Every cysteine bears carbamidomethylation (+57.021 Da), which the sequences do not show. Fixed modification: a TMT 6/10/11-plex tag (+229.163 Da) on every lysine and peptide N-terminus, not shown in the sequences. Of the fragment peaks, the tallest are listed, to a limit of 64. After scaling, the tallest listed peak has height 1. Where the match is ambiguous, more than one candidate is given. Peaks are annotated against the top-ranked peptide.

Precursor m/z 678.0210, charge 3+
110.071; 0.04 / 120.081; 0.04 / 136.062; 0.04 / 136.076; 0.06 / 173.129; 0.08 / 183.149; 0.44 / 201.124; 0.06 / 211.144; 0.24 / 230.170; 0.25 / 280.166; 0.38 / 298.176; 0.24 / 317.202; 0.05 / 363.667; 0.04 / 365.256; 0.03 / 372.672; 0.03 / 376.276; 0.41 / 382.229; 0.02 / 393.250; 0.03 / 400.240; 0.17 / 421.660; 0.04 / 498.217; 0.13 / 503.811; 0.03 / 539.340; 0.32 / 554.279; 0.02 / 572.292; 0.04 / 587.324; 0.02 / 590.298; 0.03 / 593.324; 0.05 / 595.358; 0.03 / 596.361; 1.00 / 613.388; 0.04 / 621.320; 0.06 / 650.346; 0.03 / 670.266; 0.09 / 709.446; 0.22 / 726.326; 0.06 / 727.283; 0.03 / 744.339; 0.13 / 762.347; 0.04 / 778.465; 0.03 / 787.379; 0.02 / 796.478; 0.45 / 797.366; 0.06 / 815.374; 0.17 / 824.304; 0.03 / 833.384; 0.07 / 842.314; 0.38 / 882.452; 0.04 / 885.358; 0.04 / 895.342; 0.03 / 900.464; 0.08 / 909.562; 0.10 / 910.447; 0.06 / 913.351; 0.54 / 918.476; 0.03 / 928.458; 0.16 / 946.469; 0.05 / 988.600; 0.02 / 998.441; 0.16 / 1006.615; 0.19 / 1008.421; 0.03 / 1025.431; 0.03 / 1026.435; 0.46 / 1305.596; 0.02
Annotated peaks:
136.076: imm Y
173.129: int LS-CO
183.149: int LP-CO
201.124: int LS
211.144: int LP
230.170: cleaved tag
280.166: int PLS-H2O
298.176: int PLS
317.202: b1
376.276: y1
400.240: b2-H3PO4
498.217: b2
503.811: y7 2+
539.340: y2
572.292: b4-H3PO4
596.361: y3
670.266: b4
709.446: y4
727.283: b5
744.339: b6-H3PO4
778.465: y5-H2O
796.478: y5
815.374: b7-H3PO4
824.304: b6-H2O
842.314: b6
885.358: a7
895.342: b7-H2O
909.562: y6
913.351: b7
928.458: b8-H3PO4
988.600: y7-H2O
998.441: a8
1006.615: y7
1008.421: b8-H2O
1026.435: b8
1305.596: b11-H2O
Match: ST[Phospho]GDGDALPLSLGYK
Est. probability: 0.95
Other possibilities: S[Phospho]TGDGDALPLSLGYK - 0.05
Positional isomers that this scan does not fully resolve.
Formula: C81[13C]8H145N18[15N]2O31P
Theoretical neutral mass: 2031.0331 Da
Precursor mass error: +4.0 ppm
Explained intensity: 86%
Backbone bonds with an ion: 13 of 14
Precursor neutral mass: 2031.041 Da
Stretches of unproven order: G3-D4

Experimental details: Origin (species): Rattus norvegicus. Conditions of this sample: strain: INS-1E; material: cell lysate; medium: Krebs-Ringer bicarbonate HEPES buffer; extract: TiO2 phosphopeptide-enriched; multiplexed conditions: high glucose 16.7 mM and low glucose 2.5 mM at 5, 30 and 60 min. Digested with trypsin. Recorded on LTQ Orbitrap Elite.